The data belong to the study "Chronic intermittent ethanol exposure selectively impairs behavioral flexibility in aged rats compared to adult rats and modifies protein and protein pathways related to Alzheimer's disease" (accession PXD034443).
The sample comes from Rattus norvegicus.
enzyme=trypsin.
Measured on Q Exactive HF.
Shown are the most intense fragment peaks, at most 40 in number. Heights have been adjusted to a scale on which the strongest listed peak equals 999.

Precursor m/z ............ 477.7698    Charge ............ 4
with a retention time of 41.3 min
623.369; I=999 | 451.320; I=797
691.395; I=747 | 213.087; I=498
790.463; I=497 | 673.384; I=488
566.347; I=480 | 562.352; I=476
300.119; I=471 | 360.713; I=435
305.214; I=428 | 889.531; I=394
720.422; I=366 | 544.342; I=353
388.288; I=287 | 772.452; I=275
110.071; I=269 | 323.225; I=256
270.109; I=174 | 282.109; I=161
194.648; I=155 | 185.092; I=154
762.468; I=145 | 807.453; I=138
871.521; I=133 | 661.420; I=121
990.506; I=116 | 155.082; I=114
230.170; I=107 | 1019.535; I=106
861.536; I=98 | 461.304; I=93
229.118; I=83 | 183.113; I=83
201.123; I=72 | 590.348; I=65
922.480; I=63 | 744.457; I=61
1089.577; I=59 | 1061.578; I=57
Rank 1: EK[TMTpro]EVVPDSPGDK[TMTpro] (confident)
Modified residues: a TMTpro tag on K2 and a TMTpro tag on K12 | Calculated monoisotopic mass: 1907.0497 Da | Mass error: +0.2 ppm | Share of listed intensity explained: 85% | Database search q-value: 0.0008 | Stretches of unproven order: E1-K2
Annotation:
155.082: internal-PG
185.092: internal-SP
201.123: internal-EV-CO
213.087: internal-PD
229.118: internal-EV
270.109: internal-PGD
282.109: internal-PDS-H2O
300.119: internal-PDS
305.214: whole tag
360.713: y(4)²⁺
451.320: y(1)
544.342: b(2)-H2O
562.352: b(2)
566.347: y(2)
623.369: y(3)
661.420: internal-K[TMTpro]EV
673.384: b(3)-H2O
691.395: b(3)
720.422: y(4)
762.468: a(4)
772.452: b(4)-H2O
790.463: b(4)
807.453: y(5)
861.536: a(5)
871.521: b(5)-H2O
889.531: b(5)
922.480: y(6)
1019.535: y(7)